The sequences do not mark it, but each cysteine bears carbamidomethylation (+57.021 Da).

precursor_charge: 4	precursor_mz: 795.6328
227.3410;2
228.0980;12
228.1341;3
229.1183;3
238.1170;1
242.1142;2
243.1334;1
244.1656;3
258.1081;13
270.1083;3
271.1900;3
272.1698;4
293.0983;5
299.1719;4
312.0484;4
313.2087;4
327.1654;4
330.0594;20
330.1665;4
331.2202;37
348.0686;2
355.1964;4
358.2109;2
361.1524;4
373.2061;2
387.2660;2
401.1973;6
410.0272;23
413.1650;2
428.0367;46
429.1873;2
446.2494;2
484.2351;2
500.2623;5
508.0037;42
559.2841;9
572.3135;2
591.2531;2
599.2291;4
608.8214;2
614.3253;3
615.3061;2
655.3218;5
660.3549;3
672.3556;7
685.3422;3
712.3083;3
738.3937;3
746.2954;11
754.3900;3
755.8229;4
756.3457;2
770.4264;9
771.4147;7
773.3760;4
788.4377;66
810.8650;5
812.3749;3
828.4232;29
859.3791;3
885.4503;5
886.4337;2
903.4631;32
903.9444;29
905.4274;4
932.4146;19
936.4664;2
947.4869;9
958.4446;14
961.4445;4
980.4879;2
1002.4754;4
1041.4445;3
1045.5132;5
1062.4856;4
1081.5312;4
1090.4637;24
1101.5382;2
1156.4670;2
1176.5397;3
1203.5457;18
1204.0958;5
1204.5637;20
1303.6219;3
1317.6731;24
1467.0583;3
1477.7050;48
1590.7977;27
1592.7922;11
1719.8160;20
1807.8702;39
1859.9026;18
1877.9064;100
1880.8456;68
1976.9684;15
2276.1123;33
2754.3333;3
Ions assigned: 331.2202 is y2 | 446.2494 is y3 | 788.4377 is y7 | 903.4631 is y8 | 559.2841 is y10++ | 608.8214 is y11++ | 1317.6731 is y12 | 1477.7050 is y13 | 1590.7977 is y14 | 1719.8160 is y15 | 903.9444 is y16++ | 1877.9064 is y17 | 1976.9684 is y18 | 1045.5132 is y19++ | 2276.1123 is y21 | 1204.0958 is y22++ | 1090.4637 is b11 | 1203.5457 is b12 | 1081.5312 is b21++ | 1002.4754 is b29+++ | 313.2087 is y2-H2O | 500.2623 is y4-NH3 | 770.4264 is y7-H2O | 771.4147 is y7-NH3 | 885.4503 is y8-H2O | 886.4337 is y8-NH3 | 1859.9026 is y17-H2O | 980.4879 is y18-NH3++ | 1101.5382 is y20-NH3++ | 228.0980 is b3-H2O | 327.1654 is b4-H2O | 243.1334 is internal EL | 330.1665 is internal SEL | 361.1524 is internal CTV | 429.1873 is internal FSGH
Possible peptides:
  GTSVFSGHMGELVASELCTVVDDGTIADRR (99%)
Mods: only the fixed ones; Formula: C132H215N39O48S2; Monoisotopic mass: 3178.5023 Da; Precursor mass error: -0.1 ppm; Explained intensity: 53%; Backbone bonds with an ion: 18 of 29; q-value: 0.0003; Neutral mass: 3178.502 Da; Stretches of unproven order: G1-H8, G10-E11, G24-A27

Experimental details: Proteins were cut into peptides with trypsin.